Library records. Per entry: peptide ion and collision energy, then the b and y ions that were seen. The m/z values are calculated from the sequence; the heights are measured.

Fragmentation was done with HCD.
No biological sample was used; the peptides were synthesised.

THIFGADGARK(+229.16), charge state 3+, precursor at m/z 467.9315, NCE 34
239.114	460	b2
330.721	380	y4 2+
352.198	130	b3
376.276	40	y1
423.753	10	y6 2+
452.264	160	y7 2+
525.798	769	y8 2+
582.340	999	y9 2+
650.870	20	y10 2+

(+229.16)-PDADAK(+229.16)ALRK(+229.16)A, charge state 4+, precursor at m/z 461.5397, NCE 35
358.753	10	y4 2+
382.269	60	y6 3+
394.271	20	y5 2+
405.948	999	y7 3+
442.250	60	b2
444.291	120	y8 3+
447.313	100	y2
466.282	20	b9 3+
513.287	50	b3
528.808	130	b6 2+
564.327	150	b7 2+
620.869	20	b8 2+
628.314	310	b4
665.932	10	y8 2+

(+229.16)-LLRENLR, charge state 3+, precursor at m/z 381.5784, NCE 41
175.119	869	y1
288.203	40	y2
343.254	999	b1
344.198	20	y5 2+
400.741	100	y6 2+
402.246	70	y3
456.338	390	b2
531.289	80	y4
687.390	30	y5
800.474	20	y6

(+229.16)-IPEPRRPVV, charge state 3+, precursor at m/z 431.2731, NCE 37
118.086	40	y1
313.708	50	y5 2+
314.207	30	y3
343.254	619	b1
362.235	999	y6 2+
411.755	10	b5 2+
440.307	40	b2
470.309	30	y4
475.283	70	y8 2+
569.350	290	b3

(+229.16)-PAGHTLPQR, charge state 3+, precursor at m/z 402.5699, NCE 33
175.119	360	y1
200.619	120	y3 2+
296.674	500	b4 2+
347.198	360	b5 2+
398.260	160	b2
400.230	999	y3
455.282	739	b3
513.314	230	y4
592.340	110	b4
614.362	350	y5
806.472	30	b6

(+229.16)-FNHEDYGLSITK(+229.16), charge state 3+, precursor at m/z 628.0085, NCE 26
314.674	40	b3 2+
376.276	260	y1
379.195	140	b4 2+
436.709	310	b5 2+
477.323	709	y2
491.282	20	b2
518.240	220	b6 2+
546.751	999	b7 2+
590.407	250	y3
603.293	370	b8 2+
646.809	340	b9 2+
677.440	619	y4
703.351	50	b10 2+
753.875	50	b11 2+
790.524	100	y5
847.545	180	y6
872.410	50	b5
1010.608	40	y7
1092.495	60	b7
1125.635	50	y8
1205.579	40	b8